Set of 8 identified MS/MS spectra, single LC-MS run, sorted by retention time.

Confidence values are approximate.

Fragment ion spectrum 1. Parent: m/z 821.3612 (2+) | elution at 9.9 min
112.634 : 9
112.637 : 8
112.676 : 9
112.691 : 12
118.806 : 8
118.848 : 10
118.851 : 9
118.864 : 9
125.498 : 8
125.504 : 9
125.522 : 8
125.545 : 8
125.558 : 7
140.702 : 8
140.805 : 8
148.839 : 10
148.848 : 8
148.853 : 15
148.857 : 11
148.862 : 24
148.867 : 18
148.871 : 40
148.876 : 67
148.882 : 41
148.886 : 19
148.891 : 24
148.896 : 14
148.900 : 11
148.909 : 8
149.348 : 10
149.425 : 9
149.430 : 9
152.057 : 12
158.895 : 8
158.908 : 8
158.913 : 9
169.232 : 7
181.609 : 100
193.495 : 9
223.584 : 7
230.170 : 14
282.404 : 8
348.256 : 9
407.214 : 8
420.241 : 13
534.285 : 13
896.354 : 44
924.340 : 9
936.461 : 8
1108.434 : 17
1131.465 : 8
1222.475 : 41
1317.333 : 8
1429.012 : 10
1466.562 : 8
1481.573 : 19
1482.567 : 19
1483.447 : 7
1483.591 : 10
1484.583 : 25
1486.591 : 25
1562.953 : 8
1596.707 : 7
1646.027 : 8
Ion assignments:
- 420.241: b1
- 534.285: b2
- 896.354: y6
- 1108.434: y8
- 1222.475: y9
Top hit: [TMTpro]-DNPDLC[Carbamidomethyl]QC[Carbamidomethyl]C[Carbamidomethyl]R - 90%
Modified residues: a TMTpro tag on the N-terminus, carbamidomethylation on C6, carbamidomethylation on C8 and carbamidomethylation on C9
Bond coverage: 3 of 9
Neutral mass: 1640.708 Da

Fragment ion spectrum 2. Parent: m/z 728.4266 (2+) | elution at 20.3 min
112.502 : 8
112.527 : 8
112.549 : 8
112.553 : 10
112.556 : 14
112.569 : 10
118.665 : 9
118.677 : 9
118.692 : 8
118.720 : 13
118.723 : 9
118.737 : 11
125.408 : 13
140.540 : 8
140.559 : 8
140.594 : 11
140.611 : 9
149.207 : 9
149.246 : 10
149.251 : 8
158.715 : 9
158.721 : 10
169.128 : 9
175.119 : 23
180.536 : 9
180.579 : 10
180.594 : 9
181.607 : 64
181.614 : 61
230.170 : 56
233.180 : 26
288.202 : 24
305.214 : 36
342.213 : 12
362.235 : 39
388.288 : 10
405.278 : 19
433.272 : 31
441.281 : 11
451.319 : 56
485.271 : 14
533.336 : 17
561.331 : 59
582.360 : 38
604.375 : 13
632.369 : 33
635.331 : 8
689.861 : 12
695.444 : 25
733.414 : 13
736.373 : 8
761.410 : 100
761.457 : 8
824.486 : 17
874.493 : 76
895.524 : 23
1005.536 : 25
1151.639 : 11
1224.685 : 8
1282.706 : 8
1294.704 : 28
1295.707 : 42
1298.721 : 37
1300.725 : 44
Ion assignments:
- 305.214: whole tag
- 362.235: b1
- 405.278: a2
- 433.272: b2
- 451.319: y1
- 533.336: a3
- 561.331: b3
- 582.360: y2
- 604.375: a4
- 632.369: b4
- 695.444: y3
- 733.414: a5
- 761.410: b5
- 824.486: y4
- 874.493: b6
- 895.524: y5
- 1005.536: b7
Top hit: [TMTpro]-GAQAELMK[TMTpro] - 99%
Modified residues: a TMTpro tag on the N-terminus and a TMTpro tag on K8
Bond coverage: 7 of 7
Neutral mass: 1454.839 Da

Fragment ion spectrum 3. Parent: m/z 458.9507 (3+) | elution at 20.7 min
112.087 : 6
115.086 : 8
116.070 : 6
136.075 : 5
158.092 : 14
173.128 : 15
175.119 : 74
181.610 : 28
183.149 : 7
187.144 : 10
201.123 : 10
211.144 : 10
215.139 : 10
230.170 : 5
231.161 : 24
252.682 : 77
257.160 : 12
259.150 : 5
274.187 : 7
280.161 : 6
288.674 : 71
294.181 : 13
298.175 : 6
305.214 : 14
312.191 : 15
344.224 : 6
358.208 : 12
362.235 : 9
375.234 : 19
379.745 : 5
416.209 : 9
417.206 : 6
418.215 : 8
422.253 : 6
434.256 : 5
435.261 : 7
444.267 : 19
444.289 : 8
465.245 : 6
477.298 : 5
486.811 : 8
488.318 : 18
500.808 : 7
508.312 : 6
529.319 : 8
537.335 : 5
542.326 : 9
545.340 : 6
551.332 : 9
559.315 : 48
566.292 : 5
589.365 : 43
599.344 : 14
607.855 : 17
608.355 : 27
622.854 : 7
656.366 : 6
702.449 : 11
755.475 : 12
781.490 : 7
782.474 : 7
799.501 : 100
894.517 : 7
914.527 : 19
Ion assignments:
- 112.087: imm(R-NH3)
- 158.092: y1-NH3
- 173.128: int(TV-CO)
- 175.119: y1
- 183.149: int(PL-CO)
- 187.144: int(LT-CO)
- 201.123: int(TV)
- 211.144: int(PL)
- 215.139: int(LT)
- 231.161: b1(2+)
- 257.160: y2-NH3
- 274.187: y2
- 280.161: b2-NH3(2+)
- 288.674: b2(2+)
- 294.181: int(PLT-H2O)
- 305.214: whole tag
- 312.191: int(PLT)
- 358.208: y3-NH3
- 375.234: y3
- 435.261: b5-H2O(2+)
- 444.267: b5(2+)
- 488.318: y4
- 500.808: b6(2+)
- 542.326: b7-H2O(2+)
- 551.332: b7(2+)
- 559.315: b2-NH3
- 589.365: y5
- 656.366: b3-NH3
- 702.449: y6
- 781.490: y7-H2O
- 782.474: y7-NH3
- 799.501: y7
- 914.527: y8
Top hit: [TMTpro]-RDPLTITVR - 99%
Modified residues: a TMTpro tag on the N-terminus
Bond coverage: 8 of 8
Neutral mass: 1373.830 Da

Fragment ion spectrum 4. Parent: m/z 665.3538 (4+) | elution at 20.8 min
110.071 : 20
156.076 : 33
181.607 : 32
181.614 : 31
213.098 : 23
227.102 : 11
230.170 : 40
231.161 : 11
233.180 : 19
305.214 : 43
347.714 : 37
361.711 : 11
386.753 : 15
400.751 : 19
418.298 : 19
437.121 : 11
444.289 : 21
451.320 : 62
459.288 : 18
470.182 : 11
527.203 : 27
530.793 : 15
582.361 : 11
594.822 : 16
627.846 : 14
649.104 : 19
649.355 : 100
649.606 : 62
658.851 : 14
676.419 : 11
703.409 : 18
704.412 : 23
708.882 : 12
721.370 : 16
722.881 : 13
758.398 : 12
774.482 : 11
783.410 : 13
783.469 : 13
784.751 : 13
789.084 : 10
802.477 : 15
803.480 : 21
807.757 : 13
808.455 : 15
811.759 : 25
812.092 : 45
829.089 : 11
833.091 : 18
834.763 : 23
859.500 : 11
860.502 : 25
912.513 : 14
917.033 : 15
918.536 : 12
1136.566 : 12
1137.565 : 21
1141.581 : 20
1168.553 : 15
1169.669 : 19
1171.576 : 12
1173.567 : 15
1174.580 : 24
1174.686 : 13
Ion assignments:
- 231.161: b1(2+)
- 305.214: whole tag
- 400.751: b4(2+)
- 451.320: y1
- 530.793: b6(2+)
- 594.822: b7(2+)
- 649.355: p-CH4SO(4+)
- 649.606: p-CH4SO(4+) 13C
- 658.851: b8(2+)
- 722.881: b9(2+)
- 758.398: b10(2+)
- 783.469: b4-NH3
Top hit: [TMTpro]-RPLEMEQQQAYRPEM[Oxidation]K[TMTpro] - 90%
Modified residues: a TMTpro tag on the N-terminus, oxidation on M15 and a TMTpro tag on K16
Bond coverage: 8 of 15
Neutral mass: 2657.386 Da

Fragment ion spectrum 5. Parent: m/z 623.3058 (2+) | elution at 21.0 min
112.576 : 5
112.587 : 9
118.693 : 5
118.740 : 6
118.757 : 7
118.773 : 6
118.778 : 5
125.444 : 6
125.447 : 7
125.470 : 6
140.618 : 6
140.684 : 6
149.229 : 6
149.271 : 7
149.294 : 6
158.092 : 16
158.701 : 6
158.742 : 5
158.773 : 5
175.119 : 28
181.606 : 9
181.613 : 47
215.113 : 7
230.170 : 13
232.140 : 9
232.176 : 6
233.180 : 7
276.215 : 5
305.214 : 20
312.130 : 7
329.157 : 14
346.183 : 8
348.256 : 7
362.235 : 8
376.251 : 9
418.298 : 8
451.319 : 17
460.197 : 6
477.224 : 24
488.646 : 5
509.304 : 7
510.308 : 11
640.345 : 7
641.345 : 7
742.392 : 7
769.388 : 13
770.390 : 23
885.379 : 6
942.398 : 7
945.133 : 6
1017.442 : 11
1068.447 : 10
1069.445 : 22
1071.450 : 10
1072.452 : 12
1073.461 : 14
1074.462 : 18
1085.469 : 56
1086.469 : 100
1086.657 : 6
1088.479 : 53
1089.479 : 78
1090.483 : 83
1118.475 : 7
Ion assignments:
- 158.092: y1-NH3
- 175.119: y1
- 215.113: y2-NH3
- 232.140: y2
- 305.214: whole tag
- 329.157: y3-NH3
- 346.183: y3
- 362.235: b1
- 460.197: y4-NH3
- 477.224: y4
- 509.304: b2
- 640.345: b3
- 769.388: b4
Top hit: [TMTpro]-GFMEMNGR - 99%
Modified residues: a TMTpro tag on the N-terminus
Bond coverage: 7 of 7
Neutral mass: 1244.597 Da

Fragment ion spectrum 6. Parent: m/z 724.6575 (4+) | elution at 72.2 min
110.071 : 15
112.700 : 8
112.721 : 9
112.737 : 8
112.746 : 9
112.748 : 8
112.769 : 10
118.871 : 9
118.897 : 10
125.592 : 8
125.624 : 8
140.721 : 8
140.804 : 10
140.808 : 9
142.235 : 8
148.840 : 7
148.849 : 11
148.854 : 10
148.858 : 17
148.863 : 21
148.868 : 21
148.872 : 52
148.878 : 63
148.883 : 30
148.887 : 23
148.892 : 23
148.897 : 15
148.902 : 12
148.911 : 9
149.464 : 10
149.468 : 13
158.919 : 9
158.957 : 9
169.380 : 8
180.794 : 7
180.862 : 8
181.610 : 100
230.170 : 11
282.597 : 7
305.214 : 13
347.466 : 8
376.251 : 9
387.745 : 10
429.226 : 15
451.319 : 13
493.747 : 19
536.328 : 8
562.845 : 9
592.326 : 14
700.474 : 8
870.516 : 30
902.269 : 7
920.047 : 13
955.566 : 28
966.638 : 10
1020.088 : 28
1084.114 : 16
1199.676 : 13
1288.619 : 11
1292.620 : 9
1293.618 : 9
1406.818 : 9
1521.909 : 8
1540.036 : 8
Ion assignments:
- 110.071: imm(H)
- 305.214: whole tag
- 429.226: b5(2+)
- 493.747: b6(2+)
- 592.326: b3
- 700.474: y6
- 870.516: y15(2+)
- 920.047: y16(2+)
- 955.566: y17(2+)
- 1020.088: y18(2+)
- 1084.114: y19(2+)
- 1199.676: y10
Top hit: [TMTpro]-DATHQEAVSALLRPC[Carbamidomethyl]LELSLLVR - 90%
Modified residues: a TMTpro tag on the N-terminus and carbamidomethylation on C15
Bond coverage: 8 of 22
Neutral mass: 2894.601 Da

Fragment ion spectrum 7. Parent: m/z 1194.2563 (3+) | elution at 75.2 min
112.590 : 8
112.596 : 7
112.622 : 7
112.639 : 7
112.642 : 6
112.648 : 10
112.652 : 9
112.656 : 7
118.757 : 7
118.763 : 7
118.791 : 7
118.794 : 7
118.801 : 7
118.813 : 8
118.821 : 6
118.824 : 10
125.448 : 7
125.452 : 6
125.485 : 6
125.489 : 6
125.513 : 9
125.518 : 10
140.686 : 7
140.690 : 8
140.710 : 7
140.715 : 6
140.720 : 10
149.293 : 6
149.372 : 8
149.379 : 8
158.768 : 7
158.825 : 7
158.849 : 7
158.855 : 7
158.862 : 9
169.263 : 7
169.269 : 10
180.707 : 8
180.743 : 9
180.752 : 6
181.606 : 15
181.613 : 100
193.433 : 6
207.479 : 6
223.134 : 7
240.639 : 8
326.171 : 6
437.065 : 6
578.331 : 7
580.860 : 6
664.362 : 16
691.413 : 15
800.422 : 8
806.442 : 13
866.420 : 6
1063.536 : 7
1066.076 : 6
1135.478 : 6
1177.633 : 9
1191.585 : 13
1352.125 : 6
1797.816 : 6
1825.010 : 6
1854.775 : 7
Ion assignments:
- 578.331: b2
- 664.362: y6
- 691.413: b3
- 806.442: b4
- 866.420: y8
- 1063.536: b6
- 1191.585: y11
Top hit: [TMTpro]-C[Carbamidomethyl]LIDQELLSM[Oxidation]ANFEEYIPLDSDTVSTTR - 90%
Modified residues: a TMTpro tag on the N-terminus, carbamidomethylation on C1 and oxidation on M10
Bond coverage: 7 of 27
Neutral mass: 3579.747 Da

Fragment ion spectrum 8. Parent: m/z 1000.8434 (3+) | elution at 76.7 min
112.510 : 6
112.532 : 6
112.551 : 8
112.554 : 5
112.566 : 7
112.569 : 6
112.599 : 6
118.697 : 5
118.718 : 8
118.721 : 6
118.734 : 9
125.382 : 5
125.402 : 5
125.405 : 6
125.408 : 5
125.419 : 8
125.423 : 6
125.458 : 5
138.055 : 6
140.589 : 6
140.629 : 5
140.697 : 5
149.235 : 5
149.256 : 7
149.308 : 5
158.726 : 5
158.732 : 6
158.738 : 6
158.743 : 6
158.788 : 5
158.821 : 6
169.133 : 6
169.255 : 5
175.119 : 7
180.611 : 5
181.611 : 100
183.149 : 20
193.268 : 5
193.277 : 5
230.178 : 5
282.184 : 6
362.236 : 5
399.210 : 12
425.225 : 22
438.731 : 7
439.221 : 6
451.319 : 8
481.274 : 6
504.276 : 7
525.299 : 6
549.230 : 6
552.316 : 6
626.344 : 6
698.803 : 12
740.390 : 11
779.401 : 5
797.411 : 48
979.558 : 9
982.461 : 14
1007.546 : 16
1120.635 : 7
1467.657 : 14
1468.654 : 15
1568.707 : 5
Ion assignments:
- 175.119: y1
- 362.236: b1
- 525.299: b2
- 626.344: b3
- 740.390: b4
- 779.401: b5-H2O
- 797.411: b5
- 979.558: a7
- 982.461: y8
- 1007.546: b7
- 1120.635: b8
- 1467.657: y12
- 1468.654: y12 13C
- 1568.707: y13
Top hit: [TMTpro]-GYTNGPILLAQTPIC[Carbamidomethyl]DC[Carbamidomethyl]LGFGIC[Carbamidomethyl]R - 90%
Modified residues: a TMTpro tag on the N-terminus, carbamidomethylation on C15, carbamidomethylation on C17 and carbamidomethylation on C23
Bond coverage: 11 of 23
Neutral mass: 2999.508 Da

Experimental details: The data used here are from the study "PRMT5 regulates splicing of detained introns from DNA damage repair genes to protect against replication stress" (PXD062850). Origin (species): Homo sapiens. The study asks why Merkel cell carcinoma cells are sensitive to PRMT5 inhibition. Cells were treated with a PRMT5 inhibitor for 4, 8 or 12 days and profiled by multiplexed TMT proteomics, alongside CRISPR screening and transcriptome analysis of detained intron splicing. Urea lysis, reduction and alkylation, chloroform-methanol precipitation, LysC/trypsin digestion, TMT labelling, basic pH reversed-phase fractionation (96 concatenated to 24, 12 analysed), LC-MS/MS on Orbitrap Eclipse. Experimental condition: material: Merkel cell carcinoma cells. Protease for the digest: trypsin. Instrument = Orbitrap Eclipse; fragmentation = HCD.